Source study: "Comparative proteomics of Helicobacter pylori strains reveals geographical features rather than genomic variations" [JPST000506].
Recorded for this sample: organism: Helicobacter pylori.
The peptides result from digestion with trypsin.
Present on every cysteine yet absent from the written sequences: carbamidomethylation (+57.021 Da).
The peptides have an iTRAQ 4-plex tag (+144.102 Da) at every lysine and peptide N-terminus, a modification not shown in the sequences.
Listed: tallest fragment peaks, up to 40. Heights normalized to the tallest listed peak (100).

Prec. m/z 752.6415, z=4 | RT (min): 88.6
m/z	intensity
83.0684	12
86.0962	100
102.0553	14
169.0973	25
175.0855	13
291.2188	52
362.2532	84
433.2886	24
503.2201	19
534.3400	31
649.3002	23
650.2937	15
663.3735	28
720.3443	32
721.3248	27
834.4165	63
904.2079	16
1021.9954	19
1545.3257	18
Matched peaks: 291.2188 (y1), 362.2532 (y2), 433.2886 (y3), 534.3400 (y4), 663.3735 (y5), 503.2201 (b3), 650.2937 (b4), 721.3248 (b5), 834.4165 (b6), 169.0973 (internal-PA), 86.0962 (imm L/I), 102.0553 (imm E)
Candidates, best first:
1. EN(+0.98)NFALPAVNCVGTDSINAVLETAAK: 0.45
2. ENN(+0.98)FALPAVNCVGTDSINAVLETAAK: 0.45
Localization is not certain.
Measured neutral mass: 3006.537 Da